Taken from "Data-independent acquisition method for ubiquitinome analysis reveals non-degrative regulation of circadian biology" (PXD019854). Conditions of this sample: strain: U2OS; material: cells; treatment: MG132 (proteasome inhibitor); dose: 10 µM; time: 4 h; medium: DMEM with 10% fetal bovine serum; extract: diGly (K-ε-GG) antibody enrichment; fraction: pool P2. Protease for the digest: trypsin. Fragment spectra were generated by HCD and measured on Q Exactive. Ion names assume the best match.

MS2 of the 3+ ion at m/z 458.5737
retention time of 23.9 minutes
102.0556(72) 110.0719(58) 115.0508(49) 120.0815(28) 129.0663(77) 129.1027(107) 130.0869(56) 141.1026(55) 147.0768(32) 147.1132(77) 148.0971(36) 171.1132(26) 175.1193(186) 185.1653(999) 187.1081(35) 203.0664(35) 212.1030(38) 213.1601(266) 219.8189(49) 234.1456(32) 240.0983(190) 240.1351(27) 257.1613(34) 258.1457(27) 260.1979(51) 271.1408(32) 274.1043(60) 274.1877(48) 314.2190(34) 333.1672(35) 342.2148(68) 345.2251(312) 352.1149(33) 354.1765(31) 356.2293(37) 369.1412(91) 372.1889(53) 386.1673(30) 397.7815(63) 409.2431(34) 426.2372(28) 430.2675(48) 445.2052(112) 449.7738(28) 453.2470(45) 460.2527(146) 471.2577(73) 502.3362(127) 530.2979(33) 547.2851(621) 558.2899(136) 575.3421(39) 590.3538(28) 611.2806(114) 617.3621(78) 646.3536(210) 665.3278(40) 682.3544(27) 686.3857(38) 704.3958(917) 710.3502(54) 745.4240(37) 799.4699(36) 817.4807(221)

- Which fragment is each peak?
  y5 (547.29); y3 (345.23); y6 (646.35); b2-H2O (240.10); y1 (175.12); y4 (460.25); b4-H2O (611.28); b3-H2O (369.14); int EK[GG]V (471.26); a1 (102.06); int SDA (274.10); b5-H2O (710.35); y2 (274.19); int EK[GG]V-H2O (453.25); y7 (745.42); y2-NH3 (257.16)

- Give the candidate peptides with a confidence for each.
  EQEK[GG]VVSDAVR, 0.99

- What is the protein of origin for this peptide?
  Protein shortage in chiasmata 1 ortholog (SHOC1, Q5VXU9), residues 635 to 645.